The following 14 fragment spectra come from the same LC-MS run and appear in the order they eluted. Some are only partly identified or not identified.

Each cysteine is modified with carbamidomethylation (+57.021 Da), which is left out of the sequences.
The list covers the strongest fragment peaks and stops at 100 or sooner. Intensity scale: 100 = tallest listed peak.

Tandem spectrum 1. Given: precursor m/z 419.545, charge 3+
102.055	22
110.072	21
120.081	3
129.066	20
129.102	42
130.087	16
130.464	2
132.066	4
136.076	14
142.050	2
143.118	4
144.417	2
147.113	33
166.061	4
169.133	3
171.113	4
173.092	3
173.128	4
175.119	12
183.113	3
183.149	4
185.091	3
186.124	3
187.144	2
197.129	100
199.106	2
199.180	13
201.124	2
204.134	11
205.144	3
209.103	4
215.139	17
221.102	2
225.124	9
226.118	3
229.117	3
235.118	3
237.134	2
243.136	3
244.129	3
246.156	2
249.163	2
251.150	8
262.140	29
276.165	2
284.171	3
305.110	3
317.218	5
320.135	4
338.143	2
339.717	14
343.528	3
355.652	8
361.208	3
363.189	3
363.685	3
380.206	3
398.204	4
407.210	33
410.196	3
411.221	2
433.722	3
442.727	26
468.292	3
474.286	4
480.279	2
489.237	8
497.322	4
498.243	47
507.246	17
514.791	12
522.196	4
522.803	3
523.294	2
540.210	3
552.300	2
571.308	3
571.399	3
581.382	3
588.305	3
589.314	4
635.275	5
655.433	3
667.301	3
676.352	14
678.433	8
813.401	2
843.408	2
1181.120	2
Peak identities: {"a1": 102.055, "imm(H)": 110.072, "y1-H2O": 129.102, "y1-NH3": 130.087, "y1": 147.113, "internal DL-CO": 201.124, "internal AH": 209.103, "a2": 215.139, "b2-H2O": 225.124, "internal DL": 229.117, "b2": 243.136, "y2-H2O": 244.129, "y2": 262.140, "internal EAH-H2O": 320.135, "internal EAH": 338.143, "y3": 361.208, "y7-H2O(2+)": 398.204, "y7(2+)": 407.210, "y8-H2O(2+)": 433.722, "y8(2+)": 442.727, "y4": 474.286, "y9-H2O(2+)": 498.243, "y9(2+)": 507.246, "y5-H2O": 571.308, "y5": 589.314, "b6": 667.301, "y6": 676.352, "y7": 813.401}
Sequence: EIEAHSDLVDK selected as M+1
Match probability: 99%
Mods: none
Molecular formula: C53H86N14O21

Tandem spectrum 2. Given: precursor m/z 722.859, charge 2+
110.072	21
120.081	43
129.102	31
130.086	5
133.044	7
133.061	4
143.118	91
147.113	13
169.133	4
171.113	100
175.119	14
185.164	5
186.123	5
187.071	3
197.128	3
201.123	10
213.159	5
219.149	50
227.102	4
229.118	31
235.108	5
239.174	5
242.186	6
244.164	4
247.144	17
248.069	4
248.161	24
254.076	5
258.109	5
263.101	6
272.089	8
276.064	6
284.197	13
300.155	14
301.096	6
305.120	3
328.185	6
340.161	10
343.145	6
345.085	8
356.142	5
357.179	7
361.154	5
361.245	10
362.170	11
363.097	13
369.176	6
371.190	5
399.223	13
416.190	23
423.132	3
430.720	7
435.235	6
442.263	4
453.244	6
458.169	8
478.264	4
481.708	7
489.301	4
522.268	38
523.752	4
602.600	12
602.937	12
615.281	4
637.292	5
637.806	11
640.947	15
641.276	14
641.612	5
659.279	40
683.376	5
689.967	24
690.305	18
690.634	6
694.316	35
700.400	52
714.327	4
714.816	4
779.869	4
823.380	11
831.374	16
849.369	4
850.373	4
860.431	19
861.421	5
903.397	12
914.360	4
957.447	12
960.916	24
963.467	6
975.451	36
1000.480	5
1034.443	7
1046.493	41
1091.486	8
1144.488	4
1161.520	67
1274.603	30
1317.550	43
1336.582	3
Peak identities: {"y1-H2O": 129.102, "y1-NH3": 130.086, "imm(C(cam))": 133.044, "a2": 143.118, "y1": 147.113, "b2": 171.113, "y2": 248.161, "b3": 284.197, "internal LDA": 300.155, "internal VLD": 328.185, "internal PNQ": 340.161, "y3": 361.245, "b4": 399.223, "y7(2+)": 430.720, "internal PNQI": 453.244, "y4": 489.301, "y9(2+)": 523.752, "y11(2+)": 637.806, "y6-NH3": 683.376, "y6": 700.400, "y7": 860.431, "y8-H2O": 957.447, "y8": 975.451, "y9": 1046.493, "y10-NH3": 1144.488, "y10": 1161.520, "y11": 1274.603}
Sequence: AVLDAS(+27.99)CPNQITK
Match probability: 90%
Mods: formylation on S6
Molecular formula: C60H101N17O22S

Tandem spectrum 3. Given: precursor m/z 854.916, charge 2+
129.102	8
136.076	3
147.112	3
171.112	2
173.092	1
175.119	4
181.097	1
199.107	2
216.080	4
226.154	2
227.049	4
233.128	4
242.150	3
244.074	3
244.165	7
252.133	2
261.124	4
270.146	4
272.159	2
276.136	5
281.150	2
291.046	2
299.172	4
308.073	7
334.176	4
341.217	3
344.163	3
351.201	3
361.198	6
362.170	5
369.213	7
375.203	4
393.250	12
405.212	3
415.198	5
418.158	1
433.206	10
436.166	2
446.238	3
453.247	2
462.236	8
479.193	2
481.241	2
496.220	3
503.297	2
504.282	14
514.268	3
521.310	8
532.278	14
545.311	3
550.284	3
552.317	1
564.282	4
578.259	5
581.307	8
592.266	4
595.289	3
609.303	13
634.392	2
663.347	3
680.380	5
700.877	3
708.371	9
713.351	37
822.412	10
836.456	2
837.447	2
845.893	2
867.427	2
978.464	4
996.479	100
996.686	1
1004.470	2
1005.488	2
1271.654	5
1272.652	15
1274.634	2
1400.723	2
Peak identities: {"y1-H2O": 129.102, "y1": 147.112, "y2-H2O": 226.154, "b2-CH4SO": 244.074, "y2": 244.165, "b2": 308.073, "y3": 375.203, "b3-H2O": 418.158, "b3": 436.166, "y5": 592.266, "y12": 1271.654, "y12 iso1": 1272.652}
Sequence: CM(+15.99)KPAVELAVGCMPK selected as M+2
Match probability: 65%

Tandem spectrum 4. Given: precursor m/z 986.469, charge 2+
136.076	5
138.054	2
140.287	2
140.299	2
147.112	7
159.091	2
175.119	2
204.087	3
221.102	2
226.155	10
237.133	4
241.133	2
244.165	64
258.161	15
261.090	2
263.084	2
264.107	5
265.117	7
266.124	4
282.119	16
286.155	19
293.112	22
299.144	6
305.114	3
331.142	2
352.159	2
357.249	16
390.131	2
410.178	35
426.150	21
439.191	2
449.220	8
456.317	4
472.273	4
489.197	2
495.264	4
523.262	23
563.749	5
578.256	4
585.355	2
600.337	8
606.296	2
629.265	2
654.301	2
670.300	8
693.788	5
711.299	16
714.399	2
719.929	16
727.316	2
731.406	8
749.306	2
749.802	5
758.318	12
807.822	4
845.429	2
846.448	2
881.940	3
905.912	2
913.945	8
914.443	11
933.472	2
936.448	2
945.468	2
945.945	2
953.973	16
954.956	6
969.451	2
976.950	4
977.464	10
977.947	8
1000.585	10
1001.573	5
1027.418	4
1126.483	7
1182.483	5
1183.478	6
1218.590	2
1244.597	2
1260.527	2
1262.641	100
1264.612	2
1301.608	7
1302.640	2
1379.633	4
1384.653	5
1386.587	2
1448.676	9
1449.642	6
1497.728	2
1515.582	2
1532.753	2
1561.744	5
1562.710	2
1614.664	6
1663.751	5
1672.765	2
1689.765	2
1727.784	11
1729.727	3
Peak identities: {"y1": 147.112, "y2-H2O": 226.155, "y2": 244.165, "b3-H2O": 264.107, "b3": 282.119, "y3": 357.249, "internal MEE": 390.131, "b4": 410.178, "y4": 456.317, "internal EVME": 489.197, "a5": 495.264, "b5": 523.262, "b11(2+)": 563.749, "y5": 585.355, "b6-CH4SO": 606.296, "b12(2+)": 629.265, "b6": 670.300, "b13(2+)": 693.788, "y6": 714.399, "b7": 727.316, "b14-H2O(2+)": 749.306, "b14-NH3(2+)": 749.802, "b14(2+)": 758.318, "y7": 845.429, "y16-CH4SO(2+)": 881.940, "y16(2+)": 913.945, "y16(2+) iso1": 914.443, "precursor-CH4SO(2+)": 953.973, "precursor-H2O(2+)": 976.950, "precursor-NH3(2+)": 977.464, "b10": 1027.418, "b11": 1126.483, "y11": 1244.597, "b13": 1386.587, "y13": 1448.676, "y14": 1561.744, "b15": 1614.664, "y15-NH3": 1672.765, "b16": 1727.784}
Sequence: SGHQIM(+15.99)GNGEVMEEVLPK selected as M+1
Match probability: 99%
Mods: oxidation on M6
Molecular formula: C82H135N23O29S2

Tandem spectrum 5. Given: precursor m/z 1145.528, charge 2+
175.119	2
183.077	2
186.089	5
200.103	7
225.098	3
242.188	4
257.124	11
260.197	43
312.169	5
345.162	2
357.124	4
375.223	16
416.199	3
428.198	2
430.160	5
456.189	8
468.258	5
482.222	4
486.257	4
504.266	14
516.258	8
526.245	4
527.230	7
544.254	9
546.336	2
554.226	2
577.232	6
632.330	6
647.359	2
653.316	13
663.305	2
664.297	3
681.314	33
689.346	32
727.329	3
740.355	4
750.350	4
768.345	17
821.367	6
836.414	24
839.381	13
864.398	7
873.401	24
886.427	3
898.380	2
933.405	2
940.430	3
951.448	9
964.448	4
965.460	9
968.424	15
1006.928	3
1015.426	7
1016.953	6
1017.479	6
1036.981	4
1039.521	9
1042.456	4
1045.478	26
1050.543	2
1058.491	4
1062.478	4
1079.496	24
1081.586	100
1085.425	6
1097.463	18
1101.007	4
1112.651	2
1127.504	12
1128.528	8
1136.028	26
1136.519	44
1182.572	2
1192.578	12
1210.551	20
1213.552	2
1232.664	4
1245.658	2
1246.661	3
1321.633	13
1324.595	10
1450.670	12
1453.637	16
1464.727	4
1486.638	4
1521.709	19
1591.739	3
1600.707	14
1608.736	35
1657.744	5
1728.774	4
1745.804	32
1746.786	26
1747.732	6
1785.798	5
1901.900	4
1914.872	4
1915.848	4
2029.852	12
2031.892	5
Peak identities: {"b2-NH3": 183.077, "internal QG": 186.089, "b2": 200.103, "internal HS": 225.098, "y2-H2O": 242.188, "b3": 257.124, "y2": 260.197, "y3": 375.223, "internal GQED": 430.160, "y4-H2O": 486.257, "y4": 504.266, "a6": 516.258, "b6-H2O": 526.245, "b6-NH3": 527.230, "b6": 544.254, "y5": 632.330, "a7": 653.316, "b7-H2O": 663.305, "b7": 681.314, "y6": 689.346, "b14(2+)": 727.329, "a8": 740.355, "b8": 768.345, "b9-H2O": 821.367, "y7": 836.414, "b9": 839.381, "y15-H2O(2+)": 864.398, "y15(2+)": 873.401, "a10": 940.430, "y17(2+)": 951.448, "y8": 965.460, "b10": 968.424, "b19(2+)": 1015.426, "y19(2+)": 1045.478, "y9-NH3": 1062.478, "y9": 1079.496, "b11": 1097.463, "precursor-H2O(2+)": 1136.028, "precursor-NH3(2+)": 1136.519, "y10": 1192.578, "b12": 1210.551, "y11": 1321.633, "b13": 1324.595, "y12": 1450.670, "b14": 1453.637, "y13": 1521.709, "b15": 1600.707, "y14": 1608.736, "y15-NH3": 1728.774, "y15": 1745.804, "b17": 1785.798, "y17": 1901.900, "b19": 2029.852}
Sequence: AQGMGVHSAEEINEFGQEDLK selected as M+1
Match probability: 99%
Mods: none
Molecular formula: C96H149N27O36S

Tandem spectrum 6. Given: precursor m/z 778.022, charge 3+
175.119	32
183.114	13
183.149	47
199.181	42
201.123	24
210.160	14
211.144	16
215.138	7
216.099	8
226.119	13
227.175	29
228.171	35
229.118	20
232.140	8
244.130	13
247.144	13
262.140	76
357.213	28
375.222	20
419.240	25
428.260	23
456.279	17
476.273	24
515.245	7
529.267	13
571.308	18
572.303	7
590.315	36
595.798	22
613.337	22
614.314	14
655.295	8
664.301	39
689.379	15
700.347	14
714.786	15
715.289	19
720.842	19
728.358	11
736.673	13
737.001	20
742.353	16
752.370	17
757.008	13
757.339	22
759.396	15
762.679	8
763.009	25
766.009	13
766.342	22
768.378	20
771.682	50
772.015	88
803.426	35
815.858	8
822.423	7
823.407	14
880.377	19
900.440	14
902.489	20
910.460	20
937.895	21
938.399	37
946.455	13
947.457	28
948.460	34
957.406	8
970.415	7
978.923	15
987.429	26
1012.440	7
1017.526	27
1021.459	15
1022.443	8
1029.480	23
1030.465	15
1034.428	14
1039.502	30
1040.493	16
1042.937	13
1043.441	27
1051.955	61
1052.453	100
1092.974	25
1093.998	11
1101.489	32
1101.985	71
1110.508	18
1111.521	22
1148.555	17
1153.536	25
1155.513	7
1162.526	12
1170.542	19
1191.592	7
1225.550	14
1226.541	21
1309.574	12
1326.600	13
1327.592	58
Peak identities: none
Sequence: not identified

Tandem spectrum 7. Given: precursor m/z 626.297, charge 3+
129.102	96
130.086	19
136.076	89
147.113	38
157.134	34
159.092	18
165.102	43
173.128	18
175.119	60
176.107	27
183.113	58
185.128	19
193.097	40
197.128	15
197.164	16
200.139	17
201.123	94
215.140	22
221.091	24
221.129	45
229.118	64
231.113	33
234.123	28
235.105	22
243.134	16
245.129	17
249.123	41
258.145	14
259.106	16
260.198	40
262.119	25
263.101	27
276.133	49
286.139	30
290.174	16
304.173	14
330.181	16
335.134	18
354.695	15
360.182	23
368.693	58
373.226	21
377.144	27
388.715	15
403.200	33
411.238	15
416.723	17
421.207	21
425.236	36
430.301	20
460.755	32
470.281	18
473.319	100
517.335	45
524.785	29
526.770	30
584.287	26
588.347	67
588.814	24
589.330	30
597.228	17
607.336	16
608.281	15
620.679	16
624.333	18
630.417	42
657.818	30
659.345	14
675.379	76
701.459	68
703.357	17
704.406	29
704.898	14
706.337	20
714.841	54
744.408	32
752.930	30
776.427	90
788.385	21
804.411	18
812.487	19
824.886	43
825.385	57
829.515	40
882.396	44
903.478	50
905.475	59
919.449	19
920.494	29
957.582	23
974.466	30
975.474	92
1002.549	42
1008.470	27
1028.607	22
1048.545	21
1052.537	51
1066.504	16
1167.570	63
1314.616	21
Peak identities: {"imm(Y)": 136.076, "y1": 175.119, "y3-NH3(2+)": 200.139, "a2": 201.123, "b2": 229.118, "a3": 258.145, "b3": 286.139, "internal GYN": 335.134, "internal NFD": 377.144, "y7(2+)": 388.715, "y4": 473.319, "y9(2+)": 526.770, "y10(2+)": 584.287, "y5": 588.347, "y11(2+)": 657.818, "y6": 675.379, "y12(2+)": 714.841, "y7": 776.427, "y14(2+)": 824.886, "y14(2+) iso1": 825.385, "y15(2+)": 882.396, "y8": 905.475, "y9": 1052.537, "y10": 1167.570}
Sequence: LDGYNFDFETSN(+0.98)GIKR
Match probability: 99%
Mods: deamidation on N12
Molecular formula: C83H121N21O29

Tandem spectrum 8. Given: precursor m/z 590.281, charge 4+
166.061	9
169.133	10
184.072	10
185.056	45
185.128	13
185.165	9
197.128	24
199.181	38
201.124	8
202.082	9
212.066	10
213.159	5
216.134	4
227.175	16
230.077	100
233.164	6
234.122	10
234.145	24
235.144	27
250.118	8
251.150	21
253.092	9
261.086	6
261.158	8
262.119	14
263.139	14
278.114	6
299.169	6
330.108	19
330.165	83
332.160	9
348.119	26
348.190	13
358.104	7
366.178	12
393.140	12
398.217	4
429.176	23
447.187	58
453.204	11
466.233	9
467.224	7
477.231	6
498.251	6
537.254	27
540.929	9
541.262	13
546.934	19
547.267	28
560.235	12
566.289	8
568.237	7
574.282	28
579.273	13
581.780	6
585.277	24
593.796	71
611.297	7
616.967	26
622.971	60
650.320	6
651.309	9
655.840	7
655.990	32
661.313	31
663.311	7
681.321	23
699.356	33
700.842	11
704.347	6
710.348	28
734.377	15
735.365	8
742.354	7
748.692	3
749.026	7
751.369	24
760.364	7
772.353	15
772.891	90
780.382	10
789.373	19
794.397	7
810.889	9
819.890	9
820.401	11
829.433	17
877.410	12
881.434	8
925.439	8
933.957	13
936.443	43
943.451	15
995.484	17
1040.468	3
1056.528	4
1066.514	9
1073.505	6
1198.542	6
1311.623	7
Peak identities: {"a2": 202.082, "b2-H2O": 212.066, "y2-H2O": 216.134, "b2": 230.077, "y2": 234.145, "y3": 348.190, "internal LDH": 366.178, "b3": 393.140, "internal IHF": 398.217, "internal LDHT": 467.224, "y4": 477.231, "y9(2+)": 537.254, "y14(3+)": 546.934, "y14(3+) iso1": 547.267, "y5": 574.282, "y15(3+)": 585.277, "y10(2+)": 593.796, "y16(3+)": 622.971, "y11(2+)": 651.309, "y17(3+)": 655.990, "y6": 661.313, "y12(2+)": 700.842, "y18(3+)": 710.348, "y13-H2O(2+)": 742.354, "y19(3+)": 748.692, "y19(3+) iso1": 749.026, "y13(2+)": 751.369, "y7-NH3": 772.353, "y7": 789.373, "y14-H2O(2+)": 810.889, "y14(2+)": 819.890, "y15(2+)": 877.410, "y16-NH3(2+)": 925.439, "y16(2+)": 933.957, "y8": 936.443, "b9-NH3": 1040.468, "y9": 1073.505}
Sequence: NN(+0.98)YVLDHTVDIHFQSPENSK
Match probability: 70%
Lower-ranked matches: N(+0.98)NYVLDHTVDIHFQSPENSK (prob. 30%)
The peaks do not settle the modification site.

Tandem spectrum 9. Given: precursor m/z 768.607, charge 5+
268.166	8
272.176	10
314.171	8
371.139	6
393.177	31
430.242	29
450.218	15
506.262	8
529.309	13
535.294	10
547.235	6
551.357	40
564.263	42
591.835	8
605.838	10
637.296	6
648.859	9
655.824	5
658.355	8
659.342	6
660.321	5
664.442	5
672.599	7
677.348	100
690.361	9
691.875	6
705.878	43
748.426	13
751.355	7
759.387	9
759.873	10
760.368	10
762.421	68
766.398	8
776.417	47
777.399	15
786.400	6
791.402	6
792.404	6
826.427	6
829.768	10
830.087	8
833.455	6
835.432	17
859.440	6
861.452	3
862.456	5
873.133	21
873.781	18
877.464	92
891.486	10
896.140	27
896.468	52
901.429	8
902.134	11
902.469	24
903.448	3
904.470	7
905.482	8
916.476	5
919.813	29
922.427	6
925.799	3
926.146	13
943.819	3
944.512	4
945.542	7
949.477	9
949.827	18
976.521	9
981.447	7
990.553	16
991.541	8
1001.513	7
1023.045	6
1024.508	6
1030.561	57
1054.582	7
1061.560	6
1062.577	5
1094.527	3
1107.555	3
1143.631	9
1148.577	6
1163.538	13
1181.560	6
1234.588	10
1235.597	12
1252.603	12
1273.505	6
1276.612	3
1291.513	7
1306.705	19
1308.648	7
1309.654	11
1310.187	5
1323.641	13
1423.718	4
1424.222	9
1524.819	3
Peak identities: {"b3": 314.171, "y4": 450.218, "b10(2+)": 535.294, "y5-NH3": 547.235, "y5": 564.263, "b11(2+)": 591.835, "b12(2+)": 648.859, "y13-NH3(2+)": 658.355, "y6-H2O": 659.342, "y6-NH3": 660.321, "y6": 677.348, "b13(2+)": 705.878, "y7-NH3": 759.387, "b14(2+)": 762.421, "y7": 776.417, "b8": 833.455, "b23(3+)": 835.432, "y8-H2O": 859.440, "b24(3+)": 873.133, "y8": 877.464, "y17(2+)": 896.468, "b25(3+)": 902.134, "b25(3+) iso1": 902.469, "b26(3+)": 925.799, "b27(3+)": 949.477, "y9": 990.553, "b19(2+)": 1023.045, "b20-H2O(2+)": 1062.577, "y22-NH3(2+)": 1148.577, "b27(2+)": 1423.718, "b27(2+) iso1": 1424.222}
Sequence: AELPSHVVHVLNNLPTSVHPM(+15.99)SQLSAAITVLNSESK selected as M+3
Match probability: 95%
Mods: oxidation on M21
Molecular formula: C167H275N47O54S

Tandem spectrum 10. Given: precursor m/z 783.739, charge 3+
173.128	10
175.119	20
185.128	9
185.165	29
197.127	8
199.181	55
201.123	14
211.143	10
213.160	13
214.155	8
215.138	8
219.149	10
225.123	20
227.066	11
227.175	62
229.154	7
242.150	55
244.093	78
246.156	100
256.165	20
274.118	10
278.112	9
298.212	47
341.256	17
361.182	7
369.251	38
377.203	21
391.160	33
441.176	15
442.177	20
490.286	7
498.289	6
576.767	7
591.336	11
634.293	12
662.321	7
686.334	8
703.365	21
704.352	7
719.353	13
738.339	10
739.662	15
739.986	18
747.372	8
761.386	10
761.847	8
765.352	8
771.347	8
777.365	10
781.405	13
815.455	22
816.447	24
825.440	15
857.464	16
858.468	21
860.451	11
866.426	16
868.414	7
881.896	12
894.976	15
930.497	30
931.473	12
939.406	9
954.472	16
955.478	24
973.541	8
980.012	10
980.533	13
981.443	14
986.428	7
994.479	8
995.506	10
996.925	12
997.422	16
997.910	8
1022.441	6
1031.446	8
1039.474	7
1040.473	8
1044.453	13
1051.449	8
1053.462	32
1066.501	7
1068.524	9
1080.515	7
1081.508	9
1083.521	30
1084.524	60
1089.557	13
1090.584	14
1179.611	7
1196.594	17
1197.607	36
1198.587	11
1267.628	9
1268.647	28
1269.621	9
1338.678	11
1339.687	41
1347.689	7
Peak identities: {"b2-NH3": 227.066, "y2-NH3": 229.154, "b2": 244.093, "b3": 391.160, "y13(2+)": 781.405, "y7": 815.455, "y15(2+)": 894.976, "y16(2+)": 930.497, "y17(2+)": 980.012, "y11": 1347.689}
Sequence: DQFVANLDVQ(+0.98)QFKPEEITVK
Match probability: 30%
Lower-ranked matches: DQFVANLDVQQ(+0.98)FKPEEITVK (prob. 25%)
The peaks do not settle the modification site.

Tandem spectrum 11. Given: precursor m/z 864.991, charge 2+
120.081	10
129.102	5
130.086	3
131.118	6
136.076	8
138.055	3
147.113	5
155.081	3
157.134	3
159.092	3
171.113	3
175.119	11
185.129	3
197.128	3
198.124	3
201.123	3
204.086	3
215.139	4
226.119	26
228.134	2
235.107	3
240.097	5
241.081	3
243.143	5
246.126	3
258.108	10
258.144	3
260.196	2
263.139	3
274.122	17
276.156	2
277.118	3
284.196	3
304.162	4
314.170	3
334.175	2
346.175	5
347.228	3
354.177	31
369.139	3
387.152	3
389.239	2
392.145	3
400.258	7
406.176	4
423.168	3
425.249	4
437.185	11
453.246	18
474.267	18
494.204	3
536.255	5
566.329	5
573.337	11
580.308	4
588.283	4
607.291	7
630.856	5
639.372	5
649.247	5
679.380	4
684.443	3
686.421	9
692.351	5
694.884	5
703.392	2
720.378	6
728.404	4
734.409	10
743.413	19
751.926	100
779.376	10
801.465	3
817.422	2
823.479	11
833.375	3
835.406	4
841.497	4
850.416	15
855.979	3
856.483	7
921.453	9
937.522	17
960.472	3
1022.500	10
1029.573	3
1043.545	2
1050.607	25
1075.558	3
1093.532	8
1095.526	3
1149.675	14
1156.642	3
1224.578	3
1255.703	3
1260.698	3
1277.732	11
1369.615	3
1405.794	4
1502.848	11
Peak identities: {"internal GL": 171.113, "y1": 175.119, "internal VP": 197.128, "internal PQ-CO": 198.124, "internal PQ": 226.119, "internal QV": 228.134, "y2": 304.162, "internal PQQ": 354.177, "internal VPQQ": 453.246, "y4": 474.267, "internal PQQVL": 566.329, "y5": 573.337, "b5": 580.308, "y11-NH3(2+)": 630.856, "y11(2+)": 639.372, "b6": 679.380, "y6": 686.421, "y12-NH3(2+)": 694.884, "y13-NH3(2+)": 743.413, "y13(2+)": 751.926, "y14(2+)": 801.465, "y7": 823.479, "precursor-H2O(2+)": 855.979, "precursor-NH3(2+)": 856.483, "y8": 937.522, "y9": 1050.607, "y10": 1149.675, "b10": 1156.642, "y11-NH3": 1260.698, "y11": 1277.732, "y12": 1405.794, "y13": 1502.848}
Sequence: (+27.99)-VVPQQVLNHLVGLER
Match probability: 90%
Mods: formylation on the N-terminus
Molecular formula: C77H129N23O22

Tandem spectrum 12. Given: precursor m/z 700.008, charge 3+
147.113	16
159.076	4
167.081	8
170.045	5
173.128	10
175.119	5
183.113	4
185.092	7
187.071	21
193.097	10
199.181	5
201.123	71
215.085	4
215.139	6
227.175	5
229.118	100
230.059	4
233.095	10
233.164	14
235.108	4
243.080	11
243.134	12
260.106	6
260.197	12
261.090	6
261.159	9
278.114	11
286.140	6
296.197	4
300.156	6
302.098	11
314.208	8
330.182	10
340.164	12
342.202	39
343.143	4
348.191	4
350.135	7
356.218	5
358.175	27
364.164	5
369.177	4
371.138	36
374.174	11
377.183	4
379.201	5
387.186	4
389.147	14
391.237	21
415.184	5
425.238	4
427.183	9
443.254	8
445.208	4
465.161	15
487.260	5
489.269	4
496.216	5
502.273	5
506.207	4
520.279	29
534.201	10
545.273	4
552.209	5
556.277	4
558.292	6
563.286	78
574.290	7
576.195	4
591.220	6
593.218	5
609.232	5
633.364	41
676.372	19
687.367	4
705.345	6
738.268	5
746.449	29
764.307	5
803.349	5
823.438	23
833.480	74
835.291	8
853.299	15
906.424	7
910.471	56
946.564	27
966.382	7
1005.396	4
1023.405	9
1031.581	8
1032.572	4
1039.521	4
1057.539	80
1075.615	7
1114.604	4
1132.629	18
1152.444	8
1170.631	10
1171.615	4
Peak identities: {"y1": 147.113, "a2": 233.095, "b2-H2O": 243.080, "y2": 260.197, "b2": 261.090, "internal DLG": 286.140, "internal LSL-H2O": 296.197, "internal LGE": 300.156, "internal GED": 302.098, "internal LSL": 314.208, "internal YGE": 350.135, "internal LIE": 356.218, "b3-H2O": 371.138, "internal IEM": 374.174, "internal GELS": 387.186, "b3": 389.147, "y3": 391.237, "internal GEDL": 415.184, "internal YGED": 465.161, "internal LIEM": 487.260, "y4-H2O": 502.273, "y4": 520.279, "b4-H2O": 534.201, "b4": 552.209, "b5-H2O": 591.220, "b5": 609.232, "y5": 633.364, "b6": 738.268, "y6": 746.449, "y7": 833.480, "b7-H2O": 835.291, "b7": 853.299, "y16-H2O(2+)": 910.471, "y8": 946.564, "b8": 966.382, "b9-H2O": 1005.396, "b9": 1023.405, "y9": 1075.615, "y10-H2O": 1114.604, "y10": 1132.629, "b10": 1152.444}
Sequence: Q(+0.98)MQYGEDLGELSLIEMLK
Match probability: 95%
Mods: deamidation on Q1
Molecular formula: C91H148N20O32S2

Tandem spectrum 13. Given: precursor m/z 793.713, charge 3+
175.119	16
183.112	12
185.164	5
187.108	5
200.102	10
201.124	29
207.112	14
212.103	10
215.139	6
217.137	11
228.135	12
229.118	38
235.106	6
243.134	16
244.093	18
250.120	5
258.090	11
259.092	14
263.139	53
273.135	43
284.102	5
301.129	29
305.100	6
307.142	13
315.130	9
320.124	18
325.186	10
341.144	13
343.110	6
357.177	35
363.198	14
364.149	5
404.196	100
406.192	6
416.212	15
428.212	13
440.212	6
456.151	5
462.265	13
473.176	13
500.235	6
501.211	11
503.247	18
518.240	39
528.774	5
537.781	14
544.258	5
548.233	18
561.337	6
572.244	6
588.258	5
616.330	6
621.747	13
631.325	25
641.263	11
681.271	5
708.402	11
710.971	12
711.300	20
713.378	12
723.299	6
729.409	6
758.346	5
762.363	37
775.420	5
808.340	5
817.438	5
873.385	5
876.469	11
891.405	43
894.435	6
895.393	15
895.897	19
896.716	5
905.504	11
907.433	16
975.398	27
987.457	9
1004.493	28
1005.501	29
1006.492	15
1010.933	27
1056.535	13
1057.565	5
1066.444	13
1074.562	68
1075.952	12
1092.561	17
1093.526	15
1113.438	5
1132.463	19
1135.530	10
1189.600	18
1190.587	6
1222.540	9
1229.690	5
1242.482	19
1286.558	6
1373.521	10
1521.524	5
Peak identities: {"y1": 175.119, "a2": 273.135, "b2-NH3": 284.102, "b2": 301.129, "internal FGD": 320.124, "y3": 363.198, "b4-NH3": 456.151, "y4": 462.265, "b4": 473.176, "y10-H2O(2+)": 528.774, "y10(2+)": 537.781, "y5": 561.337, "b5": 572.244, "b6-H2O": 641.263, "y6": 708.402, "b7": 758.346, "y8": 876.469, "y10-H2O": 1056.535, "y10": 1074.562, "y11": 1189.600}
Sequence: NWGDVSVFGDLDPTGE(-18.01)FVVSTR
Match probability: 55%
Lower-ranked matches: NWGDVSVFGDLDPT(-18.01)GEFVVSTR (prob. 30%)
The peaks do not settle the modification site.

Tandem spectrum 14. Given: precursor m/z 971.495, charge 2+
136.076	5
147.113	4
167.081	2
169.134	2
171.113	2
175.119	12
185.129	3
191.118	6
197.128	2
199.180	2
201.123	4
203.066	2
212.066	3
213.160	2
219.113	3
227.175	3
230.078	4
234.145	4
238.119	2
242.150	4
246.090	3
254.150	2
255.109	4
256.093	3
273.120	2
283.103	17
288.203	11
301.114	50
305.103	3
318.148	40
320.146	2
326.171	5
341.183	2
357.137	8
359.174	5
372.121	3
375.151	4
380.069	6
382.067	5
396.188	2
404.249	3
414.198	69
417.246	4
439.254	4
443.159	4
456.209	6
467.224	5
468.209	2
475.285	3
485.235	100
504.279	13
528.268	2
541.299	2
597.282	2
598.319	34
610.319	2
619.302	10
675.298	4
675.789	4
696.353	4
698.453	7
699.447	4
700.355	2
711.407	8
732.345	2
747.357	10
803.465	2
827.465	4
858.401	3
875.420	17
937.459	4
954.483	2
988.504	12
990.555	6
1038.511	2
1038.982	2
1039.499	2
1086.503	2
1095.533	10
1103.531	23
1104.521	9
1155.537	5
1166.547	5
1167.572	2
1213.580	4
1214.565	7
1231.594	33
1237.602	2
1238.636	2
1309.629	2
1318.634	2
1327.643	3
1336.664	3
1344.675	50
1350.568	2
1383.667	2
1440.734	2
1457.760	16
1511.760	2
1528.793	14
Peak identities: {"y1": 175.119, "internal AL": 185.129, "internal IL-CO": 199.180, "internal DS": 203.066, "b2-H2O": 212.066, "internal IL": 227.175, "b2": 230.078, "internal LQ": 242.150, "a3": 273.120, "b3-H2O": 283.103, "y2": 288.203, "b3": 301.114, "b4-H2O": 396.188, "b4": 414.198, "y3": 417.246, "b5-H2O": 467.224, "b5-NH3": 468.209, "b5": 485.235, "y4": 504.279, "b6": 598.319, "y5": 619.302, "b7": 711.407, "y6": 747.357, "y7-NH3": 858.401, "y7": 875.420, "b9-NH3": 937.459, "b9": 954.483, "y8": 988.504, "y9-NH3": 1086.503, "y9": 1103.531, "y10-H2O": 1213.580, "y10-NH3": 1214.565, "y10": 1231.594, "y11-NH3": 1327.643, "y11": 1344.675, "y12-NH3": 1440.734, "y12": 1457.760, "y13-NH3": 1511.760, "y13": 1528.793}
Sequence: (+27.99)-NSALAILQDIQQDSEIR
Match probability: 70%
Lower-ranked matches: NS(+27.99)ALAILQDIQQDSEIR (prob. 20%)
The peaks do not settle the modification site.

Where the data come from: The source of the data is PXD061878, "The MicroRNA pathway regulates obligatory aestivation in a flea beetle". The sample was sourced from Psylliodes chrysocephalus. Experimental condition: material: whole body, adult females (pool of 4). The proteins had been digested by trypsin. MS/MS on Q Exactive, fragmentation by HCD.